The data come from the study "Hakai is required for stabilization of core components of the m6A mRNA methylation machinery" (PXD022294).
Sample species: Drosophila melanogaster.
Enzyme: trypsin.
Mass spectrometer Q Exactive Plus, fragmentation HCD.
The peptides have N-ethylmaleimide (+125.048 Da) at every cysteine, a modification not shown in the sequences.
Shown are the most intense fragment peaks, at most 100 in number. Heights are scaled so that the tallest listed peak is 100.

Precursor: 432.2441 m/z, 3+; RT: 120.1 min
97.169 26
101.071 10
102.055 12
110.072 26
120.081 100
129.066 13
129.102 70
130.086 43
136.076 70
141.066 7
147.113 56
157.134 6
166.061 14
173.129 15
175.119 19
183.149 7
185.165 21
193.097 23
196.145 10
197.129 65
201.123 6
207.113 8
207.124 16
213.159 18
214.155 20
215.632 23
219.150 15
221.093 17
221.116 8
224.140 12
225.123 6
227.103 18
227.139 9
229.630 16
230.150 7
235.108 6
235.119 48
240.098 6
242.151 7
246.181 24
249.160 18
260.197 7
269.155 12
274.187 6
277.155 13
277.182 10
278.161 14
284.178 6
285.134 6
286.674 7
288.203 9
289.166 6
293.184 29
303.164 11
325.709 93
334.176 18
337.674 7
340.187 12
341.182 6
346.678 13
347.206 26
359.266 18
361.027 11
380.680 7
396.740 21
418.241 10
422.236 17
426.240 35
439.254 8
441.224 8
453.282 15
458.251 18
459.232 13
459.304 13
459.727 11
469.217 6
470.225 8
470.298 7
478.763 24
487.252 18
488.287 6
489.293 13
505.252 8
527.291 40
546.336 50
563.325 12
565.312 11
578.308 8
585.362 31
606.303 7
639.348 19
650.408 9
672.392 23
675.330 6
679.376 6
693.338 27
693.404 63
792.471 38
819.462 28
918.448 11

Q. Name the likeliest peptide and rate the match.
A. QLPHFSPEIVK (99%)

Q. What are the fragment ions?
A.
* 147.113 = y1
* 246.181 = y2
* 359.266 = y3
* 585.362 = y5
* 293.184 = y5(2+)
* 672.392 = y6
* 819.462 = y7
* 478.763 = y8(2+)
* 527.291 = y9(2+)
* 242.151 = b2
* 129.102 = y1-H2O
* 130.086 = y1-NH3
* 470.298 = y4-H2O
* 284.178 = y5-H2O(2+)
* 224.140 = b2-H2O
* 225.123 = b2-NH3
* 458.251 = b4-H2O
* 459.232 = b4-NH3
* 229.630 = b4-H2O(2+)
* 606.303 = b5-NH3
* 303.164 = b5-H2O(2+)
* 693.338 = b6-NH3
* 346.678 = b6-H2O(2+)
* 918.448 = b8-H2O
* 459.727 = b8-H2O(2+)
* 101.071 = a1
* 214.155 = a2
* 426.240 = precursor-H2O(3+)
* 340.187 = internal PEI
* 439.254 = internal PEIV
* 469.217 = internal PHFS
* 102.055 = Imm-E
* 110.072 = Imm-H
* 120.081 = Imm-F

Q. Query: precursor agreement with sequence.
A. The calculated m/z is 432.2433, so the error is +1.8 ppm.

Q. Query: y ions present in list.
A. y1, y2, y3, y5, y6, y7, y8 and y9.

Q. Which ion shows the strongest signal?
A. At m/z 120.081 the ion is Imm-F, which denotes the immonium ion of phenylalanine.

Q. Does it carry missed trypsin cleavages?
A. Missed sites: 0.